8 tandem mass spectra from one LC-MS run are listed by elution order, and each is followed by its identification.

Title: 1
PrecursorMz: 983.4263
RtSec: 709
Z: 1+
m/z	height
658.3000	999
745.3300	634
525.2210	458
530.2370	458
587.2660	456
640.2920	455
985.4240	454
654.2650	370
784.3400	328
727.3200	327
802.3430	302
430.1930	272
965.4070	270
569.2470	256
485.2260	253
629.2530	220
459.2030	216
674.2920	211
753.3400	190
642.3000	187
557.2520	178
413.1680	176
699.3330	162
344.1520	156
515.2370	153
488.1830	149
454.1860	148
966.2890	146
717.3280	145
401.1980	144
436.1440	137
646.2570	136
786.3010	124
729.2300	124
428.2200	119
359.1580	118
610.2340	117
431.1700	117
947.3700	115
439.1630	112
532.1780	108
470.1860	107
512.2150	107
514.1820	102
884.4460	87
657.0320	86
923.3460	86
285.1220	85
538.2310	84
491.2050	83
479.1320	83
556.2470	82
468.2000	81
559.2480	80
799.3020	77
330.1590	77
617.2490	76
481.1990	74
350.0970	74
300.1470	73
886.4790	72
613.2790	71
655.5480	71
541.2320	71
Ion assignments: 300.15 = internal VEA; 330.16 = b3; 454.19 = y5; 459.20 = b4; 512.22 = b5-H2O; 525.22 = y6; 530.24 = b5; 569.25 = b6-H2O; 587.27 = b6; 640.29 = b7-H2O; 654.27 = y7; 658.30 = b7; 717.33 = a8; 727.32 = b8-H2O; 745.33 = b8; 753.34 = y8; 784.34 = b9-H2O; 802.34 = b9; 965.41 = prec-H2O
Best hit: TEVEAGASGY
Confidence in the match: very strong
Protein match: Protein AHNAK2 (AHNAK2, Q8IVF2); Protein's organism: Homo sapiens; Neutral mass: 982.419 Da

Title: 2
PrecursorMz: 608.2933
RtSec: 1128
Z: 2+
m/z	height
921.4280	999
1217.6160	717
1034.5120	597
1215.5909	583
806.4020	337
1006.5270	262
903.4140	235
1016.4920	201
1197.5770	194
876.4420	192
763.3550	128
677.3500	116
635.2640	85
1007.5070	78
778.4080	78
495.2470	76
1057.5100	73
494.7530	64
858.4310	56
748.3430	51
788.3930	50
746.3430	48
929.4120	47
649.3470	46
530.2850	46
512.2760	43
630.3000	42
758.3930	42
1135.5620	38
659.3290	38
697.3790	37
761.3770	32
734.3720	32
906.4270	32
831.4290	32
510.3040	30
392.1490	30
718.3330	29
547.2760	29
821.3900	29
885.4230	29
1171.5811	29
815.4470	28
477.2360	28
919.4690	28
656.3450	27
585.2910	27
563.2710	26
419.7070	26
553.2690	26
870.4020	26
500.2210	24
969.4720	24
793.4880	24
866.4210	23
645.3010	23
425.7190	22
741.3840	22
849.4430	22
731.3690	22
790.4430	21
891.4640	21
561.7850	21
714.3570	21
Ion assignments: 512.28 = b5-H2O; 530.29 = b5; 659.33 = b6-H2O; 677.35 = b6; 778.41 = a7; 788.39 = b7-H2O; 806.40 = b7; 903.41 = b8-H2O; 921.43 = b8; 929.41 = y7; 1016.49 = b9-H2O; 1034.51 = b9; 1057.51 = y8; 1215.59 = prec
Best hit: GTKKDFEDLY
Confidence in the match: very strong
Protein match: Transferrin receptor protein 1 (TFRC, P02786); Protein's organism: Homo sapiens; Neutral mass: 1214.572 Da

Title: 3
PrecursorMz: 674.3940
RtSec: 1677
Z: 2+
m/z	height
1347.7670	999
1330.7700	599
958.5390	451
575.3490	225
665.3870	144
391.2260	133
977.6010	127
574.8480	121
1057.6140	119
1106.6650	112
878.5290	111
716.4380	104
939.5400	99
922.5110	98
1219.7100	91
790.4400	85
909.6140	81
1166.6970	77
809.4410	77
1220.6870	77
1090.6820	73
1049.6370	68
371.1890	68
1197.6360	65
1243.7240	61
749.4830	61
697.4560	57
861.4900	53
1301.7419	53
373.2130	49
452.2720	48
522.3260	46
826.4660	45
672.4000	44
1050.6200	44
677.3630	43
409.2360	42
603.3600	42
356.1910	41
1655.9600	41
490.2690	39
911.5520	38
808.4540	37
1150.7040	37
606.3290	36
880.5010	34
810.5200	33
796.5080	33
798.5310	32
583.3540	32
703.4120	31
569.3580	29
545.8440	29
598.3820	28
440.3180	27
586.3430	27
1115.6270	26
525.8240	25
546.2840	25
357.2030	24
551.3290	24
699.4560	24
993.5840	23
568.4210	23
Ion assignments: 371.19 = b3; 391.23 = y3-H2O; 409.24 = y3; 440.32 = internal VIKV; 522.33 = y4; 545.84 = y9(2+); 574.85 = b10-H2O(2+); 575.35 = b10-NH3(2+); 665.39 = prec-H2O(2+); 749.48 = y6; 808.45 = b7-H2O; 809.44 = b7-NH3; 826.47 = b7; 861.49 = y7-NH3; 878.53 = y7; 911.55 = a8; 922.51 = b8-NH3; 939.54 = b8; 977.60 = y8; 1049.64 = b9-H2O; 1050.62 = b9-NH3; 1090.68 = y9; 1166.70 = b10; 1219.71 = y10; 1347.77 = prec
Best hit: QEIVEKVIKVY
Confidence in the match: very strong
Protein match: NEDD4-binding protein 1 (N4BP1, O75113); Protein's organism: Homo sapiens; Neutral mass: 1346.773 Da

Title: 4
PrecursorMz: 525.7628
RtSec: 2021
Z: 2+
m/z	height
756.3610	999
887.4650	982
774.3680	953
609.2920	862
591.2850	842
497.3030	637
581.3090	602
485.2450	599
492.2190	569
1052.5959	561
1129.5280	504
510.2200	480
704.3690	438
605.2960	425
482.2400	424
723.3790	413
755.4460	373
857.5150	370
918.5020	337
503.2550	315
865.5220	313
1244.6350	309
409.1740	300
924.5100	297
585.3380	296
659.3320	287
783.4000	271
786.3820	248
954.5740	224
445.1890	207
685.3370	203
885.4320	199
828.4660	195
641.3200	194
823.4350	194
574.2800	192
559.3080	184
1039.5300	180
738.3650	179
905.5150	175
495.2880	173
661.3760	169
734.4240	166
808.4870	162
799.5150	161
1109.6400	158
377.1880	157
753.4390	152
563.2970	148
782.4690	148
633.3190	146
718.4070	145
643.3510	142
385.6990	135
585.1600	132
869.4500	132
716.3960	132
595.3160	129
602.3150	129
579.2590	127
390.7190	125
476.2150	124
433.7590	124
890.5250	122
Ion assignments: 409.17 = internal DGVH; 485.25 = y4-H2O; 503.26 = y4; 602.32 = y5; 641.32 = y6-H2O; 659.33 = y6; 685.34 = b6; 756.36 = y7-H2O; 774.37 = y7; 786.38 = b7; 869.45 = y8-H2O; 885.43 = b8; 887.47 = y8
Best hit: YLDGVHTVF
Confidence in the match: very strong
Protein match: Peptidyl-prolyl cis-trans isomerase-like 4 (PPIL4, Q8WUA2); Protein's organism: Homo sapiens; Neutral mass: 1049.511 Da

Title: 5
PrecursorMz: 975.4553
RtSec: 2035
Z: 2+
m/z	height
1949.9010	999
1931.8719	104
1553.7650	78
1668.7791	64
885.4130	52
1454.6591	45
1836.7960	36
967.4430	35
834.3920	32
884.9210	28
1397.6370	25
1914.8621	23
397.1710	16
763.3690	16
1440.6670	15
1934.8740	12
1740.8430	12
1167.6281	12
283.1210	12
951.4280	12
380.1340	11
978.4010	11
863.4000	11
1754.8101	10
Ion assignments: 283.12 = y2; 380.13 = y3-NH3; 397.17 = y3; 834.39 = b15(2+); 884.92 = b16(2+); 885.41 = b16(2+) M+1; 1397.64 = b12; 1454.66 = b13; 1553.77 = b14; 1836.80 = y16; 1949.90 = prec
Best hit: LPNGDFRYTTTMGVNTY
Confidence in the match: strong
Protein match: Complement C1r subcomponent (C1R, P00736); Protein's organism: Homo sapiens; Neutral mass: 1948.896 Da

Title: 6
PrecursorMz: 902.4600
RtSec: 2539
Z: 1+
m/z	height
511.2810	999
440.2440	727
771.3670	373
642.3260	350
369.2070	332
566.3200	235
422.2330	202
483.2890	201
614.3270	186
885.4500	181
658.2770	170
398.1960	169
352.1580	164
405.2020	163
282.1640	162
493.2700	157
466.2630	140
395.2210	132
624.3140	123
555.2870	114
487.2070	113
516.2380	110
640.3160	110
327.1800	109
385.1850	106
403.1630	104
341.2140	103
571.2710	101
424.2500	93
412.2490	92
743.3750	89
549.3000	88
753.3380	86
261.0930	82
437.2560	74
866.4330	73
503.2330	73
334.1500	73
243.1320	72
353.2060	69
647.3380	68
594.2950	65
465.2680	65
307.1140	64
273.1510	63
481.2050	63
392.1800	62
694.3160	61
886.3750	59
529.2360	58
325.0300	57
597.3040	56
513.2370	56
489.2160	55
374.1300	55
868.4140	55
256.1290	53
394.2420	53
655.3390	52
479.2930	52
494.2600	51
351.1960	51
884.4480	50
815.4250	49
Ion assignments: 243.13 = y2-H2O; 256.13 = b3; 341.21 = a4; 351.20 = b4-H2O; 369.21 = b4; 392.18 = y3; 403.16 = internal AAME; 412.25 = a5; 422.23 = b5-H2O; 424.25 = internal PALAA; 440.24 = b5; 483.29 = a6; 493.27 = b6-H2O; 511.28 = b6; 516.24 = y5-H2O; 555.29 = internal PALAAM; 614.33 = a7; 624.31 = b7-H2O; 642.33 = b7; 647.34 = y6; 743.38 = a8; 753.34 = b8-H2O; 771.37 = b8; 815.43 = y8; 884.45 = prec-H2O; 885.45 = prec-NH3
Best hit: SPALAAMEL
Confidence in the match: very strong
Protein match: U5 small nuclear ribonucleoprotein 200 kDa helicase (SNRNP200, O75643); Protein's organism: Homo sapiens; Neutral mass: 901.453 Da

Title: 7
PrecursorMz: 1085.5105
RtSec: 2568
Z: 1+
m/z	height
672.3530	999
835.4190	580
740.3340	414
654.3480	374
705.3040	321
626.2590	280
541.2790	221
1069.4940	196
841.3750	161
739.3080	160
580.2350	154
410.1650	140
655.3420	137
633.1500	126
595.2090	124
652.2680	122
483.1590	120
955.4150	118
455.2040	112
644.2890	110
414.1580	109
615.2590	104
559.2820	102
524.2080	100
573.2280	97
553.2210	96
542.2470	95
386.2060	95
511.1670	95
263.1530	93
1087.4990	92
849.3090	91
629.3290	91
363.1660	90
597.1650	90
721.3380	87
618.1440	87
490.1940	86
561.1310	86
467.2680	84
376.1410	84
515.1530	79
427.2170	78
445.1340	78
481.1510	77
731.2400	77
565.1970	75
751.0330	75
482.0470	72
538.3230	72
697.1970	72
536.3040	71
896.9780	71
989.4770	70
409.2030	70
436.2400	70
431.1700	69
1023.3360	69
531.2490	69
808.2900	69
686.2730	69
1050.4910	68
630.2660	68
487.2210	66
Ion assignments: 414.16 = b3; 427.22 = internal PDLT; 626.26 = b5; 654.35 = y6-H2O; 655.34 = y6-NH3; 672.35 = y6; 721.34 = b6-H2O; 739.31 = b6; 835.42 = y7
Best hit: SYYPDLTNL
Confidence in the match: very strong
Protein match: Alpha-1,3-mannosyl-glycoprotein 4-beta-N-acetylglucosaminyltransferase A (MGAT4A, Q9UM21); Protein's organism: Homo sapiens; Neutral mass: 1084.503 Da

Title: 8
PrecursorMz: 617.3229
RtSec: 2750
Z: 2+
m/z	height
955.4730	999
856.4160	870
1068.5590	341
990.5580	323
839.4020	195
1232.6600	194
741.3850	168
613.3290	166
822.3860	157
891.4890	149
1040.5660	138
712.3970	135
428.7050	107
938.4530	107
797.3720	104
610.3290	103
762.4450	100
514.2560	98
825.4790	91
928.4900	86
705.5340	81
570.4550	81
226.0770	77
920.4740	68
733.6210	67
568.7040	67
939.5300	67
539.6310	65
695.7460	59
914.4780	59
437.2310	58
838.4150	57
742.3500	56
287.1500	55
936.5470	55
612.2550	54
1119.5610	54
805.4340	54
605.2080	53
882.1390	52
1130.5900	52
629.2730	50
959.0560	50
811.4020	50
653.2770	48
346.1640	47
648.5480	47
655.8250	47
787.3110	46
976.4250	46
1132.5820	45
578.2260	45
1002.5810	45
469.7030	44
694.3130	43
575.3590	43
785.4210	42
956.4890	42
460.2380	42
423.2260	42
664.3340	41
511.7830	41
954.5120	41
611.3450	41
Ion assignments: 226.08 = b2-H2O; 428.71 = b7(2+); 437.23 = y7-H2O(2+); 514.26 = internal EVER; 741.39 = b6; 762.45 = y6; 838.42 = b7-H2O; 839.40 = b7-NH3; 856.42 = b7; 891.49 = y7; 938.45 = b8-NH3; 955.47 = b8; 956.49 = b8 M+1; 990.56 = y8; 1040.57 = a9; 1068.56 = b9
Best hit: NEVERLDVLF
Confidence in the match: very strong
Protein match: Dehydrogenase/reductase SDR family member 6 (BDH2, Q9BUT1); Protein's organism: Homo sapiens; Neutral mass: 1232.631 Da

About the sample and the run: Organism of origin: Homo sapiens. The study maps the HLA class I immunopeptidome of mesothelioma to find candidate vaccine antigens such as cancer-testis antigens, endogenous retrovirus peptides and modified peptides. This deposit holds four pleural effusion cell samples, one per patient with epithelioid mesothelioma, each analysed once; there is no control group. Pleural effusion cells lysed; HLA class I complexes immunoprecipitated with W6/32 on Protein A resin, eluted with 10% acetic acid, filtered through a 5 kDa cutoff; Evosep One Whisper 20 SPD, timsTOF Pro 2 DDA with iRT peptides. The sample: material: pleural effusion cells; clinical group: epithelioid malignant pleural mesothelioma; extract: HLA class I peptides (W6/32 immunoprecipitation). No protease was used to prepare these peptides. MS/MS acquired on Bruker Daltonics timsTOF series.